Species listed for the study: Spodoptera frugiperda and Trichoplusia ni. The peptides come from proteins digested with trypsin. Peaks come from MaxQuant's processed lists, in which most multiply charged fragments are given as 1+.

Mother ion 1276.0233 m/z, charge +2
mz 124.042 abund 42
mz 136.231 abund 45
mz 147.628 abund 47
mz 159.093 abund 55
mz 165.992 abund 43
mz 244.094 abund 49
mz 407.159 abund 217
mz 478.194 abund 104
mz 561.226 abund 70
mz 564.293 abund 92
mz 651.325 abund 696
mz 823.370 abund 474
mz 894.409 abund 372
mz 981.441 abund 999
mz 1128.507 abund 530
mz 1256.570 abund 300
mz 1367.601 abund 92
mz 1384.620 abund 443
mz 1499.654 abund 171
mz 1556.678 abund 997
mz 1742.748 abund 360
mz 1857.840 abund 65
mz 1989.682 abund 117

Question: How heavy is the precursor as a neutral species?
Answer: With 1.00728 as the proton mass, (m/z − 1.00728) × 2 = 2550.032 Da.

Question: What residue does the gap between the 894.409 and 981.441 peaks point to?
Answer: Observed difference: 87.032. Matching residue: serine (S). Residue mass: 87.032.

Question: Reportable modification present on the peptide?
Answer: None to report.

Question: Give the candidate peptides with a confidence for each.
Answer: YDQATDDWGDQQFSAGDSNFQR [99%]

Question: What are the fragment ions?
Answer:
W immonium	159.093
int. DQ	244.094
b3	407.159
b4	478.194
b5-H2O	561.226
y4	564.293
y5	651.325
y7	823.370
y8	894.409
y9	981.441
y10	1128.507
y11	1256.570
y12-NH3	1367.601
y12	1384.620
y13	1499.654
y14	1556.678
y15	1742.748